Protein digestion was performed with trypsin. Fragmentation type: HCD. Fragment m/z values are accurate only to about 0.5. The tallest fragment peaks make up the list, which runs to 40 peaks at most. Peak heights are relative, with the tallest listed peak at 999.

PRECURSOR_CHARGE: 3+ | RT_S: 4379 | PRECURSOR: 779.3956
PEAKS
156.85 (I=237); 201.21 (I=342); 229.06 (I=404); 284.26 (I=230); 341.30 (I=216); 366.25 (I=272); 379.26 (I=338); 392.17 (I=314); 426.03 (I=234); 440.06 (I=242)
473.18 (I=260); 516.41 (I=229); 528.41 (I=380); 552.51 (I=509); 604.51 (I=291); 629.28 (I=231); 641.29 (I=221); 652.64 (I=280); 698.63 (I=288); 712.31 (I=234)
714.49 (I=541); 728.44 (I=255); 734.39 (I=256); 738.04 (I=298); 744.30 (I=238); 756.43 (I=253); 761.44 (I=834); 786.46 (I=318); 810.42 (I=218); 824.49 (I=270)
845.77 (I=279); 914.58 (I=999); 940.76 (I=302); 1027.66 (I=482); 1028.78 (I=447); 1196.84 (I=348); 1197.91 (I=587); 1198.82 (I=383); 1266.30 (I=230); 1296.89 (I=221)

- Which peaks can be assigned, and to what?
  284.26 is y2+ +HK, 528.41 is y4+ +ED, 714.49 is y6+ +GE, 914.58 is y8+ +SI, 1027.66 is y9+ +L, 1197.91 is y11+ +GL, 1296.89 is y12+ +V, 940.76 is y17++, 728.44 is b6+, 1196.84 is b11+, 712.31 is b13++ +LL, 810.42 is y7-NH3+, 824.49 is b7-H2O+, 1198.82 is y11+ iso1

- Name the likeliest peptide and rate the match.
  VLEDRDNPTVGLLSIGEEDHK
Est. probability: 0.98
Not ruled out: none close

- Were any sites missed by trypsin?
  The sequence shows 1: after R5.